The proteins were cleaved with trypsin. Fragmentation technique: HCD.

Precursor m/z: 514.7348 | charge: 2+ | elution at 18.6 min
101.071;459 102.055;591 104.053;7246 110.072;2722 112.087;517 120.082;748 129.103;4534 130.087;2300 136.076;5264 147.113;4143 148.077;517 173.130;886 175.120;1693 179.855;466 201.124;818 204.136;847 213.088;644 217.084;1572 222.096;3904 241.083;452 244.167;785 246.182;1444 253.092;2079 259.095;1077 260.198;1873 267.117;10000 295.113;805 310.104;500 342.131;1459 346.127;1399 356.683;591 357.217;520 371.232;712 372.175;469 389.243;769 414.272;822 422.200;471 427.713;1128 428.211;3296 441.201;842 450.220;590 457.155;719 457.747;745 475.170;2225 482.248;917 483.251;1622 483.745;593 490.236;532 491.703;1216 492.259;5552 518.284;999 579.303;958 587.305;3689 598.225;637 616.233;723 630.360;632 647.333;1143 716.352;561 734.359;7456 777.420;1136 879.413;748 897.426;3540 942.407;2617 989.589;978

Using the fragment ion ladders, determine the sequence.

The precursor m/z of 514.7348 at charge 2+ translates to a neutral mass of 1027.455 Da.

y series | from C-terminus | start H2O + H+ (19.018):
y1 147.113: +128.095 = K
y2 260.198: +113.085 = L/I
y3 389.243: +129.045 = E
y4 518.284: +129.041 = E
y5 647.333: +129.049 = E
y6 734.359: +87.026 = S
y7 897.426: +163.067 = Y
Gap from the last y ion to MH+: 131.04 = M

Matched to MYSEEEIK, 1027.453 Da calc. The mass differences alone cannot distinguish L from I.

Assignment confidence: firm, 99%
Identified fragments: E immonium (102.06), M immonium (104.05), y1-H2O+ (129.10), y1-NH3+ (130.09), Y immonium (136.08), y1+ (147.11), int SE (217.08), int EE-H2O (241.08), int EE (259.10), y2+ (260.20), a2+ (267.12), b2+ (295.11), int SEE (346.13), y3-H2O+ (371.23), y3+ (389.24), int SEEE (475.17), y4+ (518.28), y5+ (647.33), y6-H2O+ (716.35), y6+ (734.36), y7-H2O+ (879.41), y7+ (897.43)